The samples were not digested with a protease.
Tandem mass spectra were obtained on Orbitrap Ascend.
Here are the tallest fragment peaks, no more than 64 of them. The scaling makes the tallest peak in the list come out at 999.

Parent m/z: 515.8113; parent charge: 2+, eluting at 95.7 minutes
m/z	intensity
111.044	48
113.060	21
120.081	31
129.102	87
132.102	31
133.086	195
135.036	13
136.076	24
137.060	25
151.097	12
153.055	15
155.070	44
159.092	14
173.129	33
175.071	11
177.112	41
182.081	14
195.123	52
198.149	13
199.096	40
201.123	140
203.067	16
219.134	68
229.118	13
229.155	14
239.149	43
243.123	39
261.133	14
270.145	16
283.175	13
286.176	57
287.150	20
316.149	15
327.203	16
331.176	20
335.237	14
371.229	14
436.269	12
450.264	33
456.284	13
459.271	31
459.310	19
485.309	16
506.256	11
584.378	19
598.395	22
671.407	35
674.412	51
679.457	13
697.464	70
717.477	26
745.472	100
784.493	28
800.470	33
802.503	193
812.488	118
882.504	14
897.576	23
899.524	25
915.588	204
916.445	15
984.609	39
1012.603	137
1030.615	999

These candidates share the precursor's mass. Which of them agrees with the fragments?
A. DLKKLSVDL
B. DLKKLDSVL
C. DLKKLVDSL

C. The counts of b and y ions that match are 10 for A, 9 for B and 12 for C.

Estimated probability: 99%
Ion assignments: 1030.615 = precursor, 915.588 = y8, 802.503 = y7, 201.123 = a2, 812.488 = b7, 697.464 = b6, 219.134 = y2, 674.412 = y6, 450.264 = b8++, 132.102 = y1, 784.493 = y7-H2O, 899.524 = b8, 897.576 = y8-H2O, 598.395 = b5, 485.309 = b4, 316.149 = y3-H2O, 882.504 = b8-NH3, 456.284 = int KLVD, 229.118 = b2, 679.457 = b6-H2O